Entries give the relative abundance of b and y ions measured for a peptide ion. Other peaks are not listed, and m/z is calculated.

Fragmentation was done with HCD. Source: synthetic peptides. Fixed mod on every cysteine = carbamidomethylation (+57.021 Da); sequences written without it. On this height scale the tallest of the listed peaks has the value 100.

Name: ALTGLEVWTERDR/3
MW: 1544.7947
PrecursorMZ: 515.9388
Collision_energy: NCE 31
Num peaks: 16
175.119 7 y_1
185.128 14 b_2
223.627 1 y_3^2+
286.176 2 b_3
290.146 1 y_2
343.198 1 b_4
431.712 3 y_6^2+
446.247 1 y_3
481.246 8 y_7^2+
545.767 13 y_8^2+
602.309 9 y_9^2+
630.820 34 y_10^2+
681.344 100 y_11^2+
686.349 12 b_12^2+
737.886 4 y_12^2+
862.417 1 y_6

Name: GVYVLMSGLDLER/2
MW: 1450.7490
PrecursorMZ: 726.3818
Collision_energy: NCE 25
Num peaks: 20
157.097 7 b_2
175.119 12 y_1
304.162 8 y_2
320.160 100 b_3
417.246 14 y_3
419.229 67 b_4
517.271 2 y_9^2+
532.273 17 y_4
532.313 32 b_5
645.357 12 y_5
648.337 2 y_11^2+
663.353 11 b_6
702.378 64 y_6
750.385 9 b_7
789.410 92 y_7
807.407 2 b_8
920.451 87 y_8
1033.535 57 y_9
1035.518 54 b_10
1132.603 12 y_10

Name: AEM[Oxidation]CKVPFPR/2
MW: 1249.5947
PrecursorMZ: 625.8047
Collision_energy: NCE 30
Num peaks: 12
175.119 23 y_1
201.087 12 b_2
272.172 6 y_2
348.122 5 b_3
452.247 4 y_7^2+
516.293 100 y_4
525.765 31 y_8^2+
590.286 6 y_9^2+
615.361 43 y_5
735.316 17 b_6
743.456 14 y_6
903.487 23 y_7

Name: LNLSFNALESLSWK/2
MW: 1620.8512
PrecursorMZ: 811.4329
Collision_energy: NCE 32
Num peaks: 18
147.113 8 y_1
228.134 100 b_2
333.192 14 y_2
341.218 13 b_3
420.224 21 y_3
428.250 4 b_4
533.308 7 y_4
620.340 24 y_5
689.362 2 b_6
749.383 24 y_6
760.399 2 b_7
862.467 25 y_7
933.504 23 y_8
1047.547 34 y_9
1194.615 34 y_10
1281.647 49 y_11
1394.731 17 y_12
1508.774 4 y_13

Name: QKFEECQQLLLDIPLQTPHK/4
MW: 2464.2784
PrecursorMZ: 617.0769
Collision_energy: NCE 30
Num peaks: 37
147.113 5 y_1
191.116 1 y_3^2+
257.161 2 b_2
284.172 6 y_2
331.661 1 b_5^2+
362.211 1 y_6^2+
381.224 22 y_3
404.229 2 b_3
410.737 68 y_7^2+
411.676 3 b_6^2+
425.587 1 y_11^3+
467.279 9 y_8^2+
475.705 7 b_7^2+
482.272 10 y_4
524.793 2 y_9^2+
533.272 3 b_4
539.735 13 b_8^2+
581.335 8 y_10^2+
596.277 10 b_9^2+
610.331 14 y_5
637.877 5 y_11^2+
652.819 5 b_10^2+
662.314 4 b_5
694.419 3 y_12^2+
709.361 1 b_11^2+
723.415 11 y_6
766.874 6 b_12^2+
820.468 100 y_7
822.478 8 y_14^2+
933.552 6 y_8
950.404 4 b_7
1048.579 10 y_9
1078.462 4 b_8
1161.663 5 y_10
1191.546 2 b_9
1274.747 1 y_11
1304.630 1 b_10

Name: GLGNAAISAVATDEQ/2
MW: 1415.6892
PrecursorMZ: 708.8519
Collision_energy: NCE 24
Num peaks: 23
147.076 100 y_1
171.113 5 b_2
228.134 1 b_3
276.119 21 y_2
342.177 4 b_4
391.146 23 y_3
413.214 12 b_5
484.251 16 b_6
492.194 37 y_4
563.231 81 y_5
597.336 36 b_7
662.299 29 y_6
684.367 10 b_8
733.336 12 y_7
755.405 17 b_9
820.368 40 y_8
854.473 36 b_10
925.510 19 b_11
933.452 11 y_9
1004.490 4 y_10
1026.558 8 b_12
1141.585 14 b_13
1270.627 24 b_14

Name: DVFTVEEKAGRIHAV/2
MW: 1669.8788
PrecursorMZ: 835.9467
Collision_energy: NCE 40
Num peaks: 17
118.086 2 y_1
189.123 5 y_2
215.103 100 b_2
326.182 24 y_3
362.171 30 b_3
439.266 6 y_4
463.219 25 b_4
555.307 6 y_10^2+
595.367 8 y_5
652.389 31 y_6
655.365 8 y_12^2+
723.426 51 y_7
851.521 49 y_8
980.564 46 y_9
1109.606 65 y_10
1208.675 24 y_11
1309.722 16 y_12

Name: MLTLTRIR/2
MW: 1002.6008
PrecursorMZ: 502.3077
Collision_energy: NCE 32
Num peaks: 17
175.119 100 y_1
245.132 55 b_2
273.180 2 y_4^2+
288.203 11 y_2
329.722 8 y_5^2+
346.180 25 b_3
380.245 38 y_6^2+
436.787 44 y_7^2+
444.304 5 y_3
459.264 2 b_4
545.352 19 y_4
560.311 2 b_5
658.436 16 y_5
716.412 34 b_6
759.484 60 y_6
829.496 33 b_7
872.568 12 y_7

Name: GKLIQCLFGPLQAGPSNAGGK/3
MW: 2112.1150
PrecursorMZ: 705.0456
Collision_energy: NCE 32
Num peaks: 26
147.113 10 y_1
186.124 11 b_2
204.134 5 y_2
261.156 10 y_3
299.208 6 b_3
315.664 8 y_7^2+
332.193 9 y_4
344.175 7 y_8^2+
412.292 7 b_4
446.236 7 y_5
533.268 7 y_6
540.350 9 b_5
548.791 5 y_12^2+
577.302 9 y_13^2+
630.321 44 y_7
687.342 100 y_8
700.381 12 b_6
758.379 83 y_9
813.465 9 b_7
886.438 25 y_10
960.534 14 b_8
999.522 10 y_11
1017.555 21 b_9
1153.596 15 y_13
1227.692 11 b_11
1300.664 7 y_14

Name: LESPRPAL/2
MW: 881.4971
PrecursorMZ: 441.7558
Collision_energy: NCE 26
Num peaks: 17
132.102 2 y_1
203.139 1 y_2
243.134 37 b_2
277.176 2 y_5^2+
300.192 2 y_3
320.692 4 y_6^2+
330.166 5 b_3
340.690 1 b_6^2+
376.208 1 b_7^2+
385.214 1 y_7^2+
456.293 2 y_4
553.346 25 y_5
583.320 1 b_5
640.378 100 y_6
680.373 1 b_6
751.410 8 b_7
769.420 23 y_7

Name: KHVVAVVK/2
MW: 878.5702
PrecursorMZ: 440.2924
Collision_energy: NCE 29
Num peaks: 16
147.113 31 y_1
246.181 16 y_2
266.161 10 b_2
268.171 1 b_5^2+
317.705 1 b_6^2+
345.250 3 y_3
365.230 8 b_3
376.245 100 y_7^2+
416.287 7 y_4
464.298 3 b_4
515.355 22 y_5
535.335 7 b_5
614.424 46 y_6
634.404 22 b_6
733.472 10 b_7
751.482 35 y_7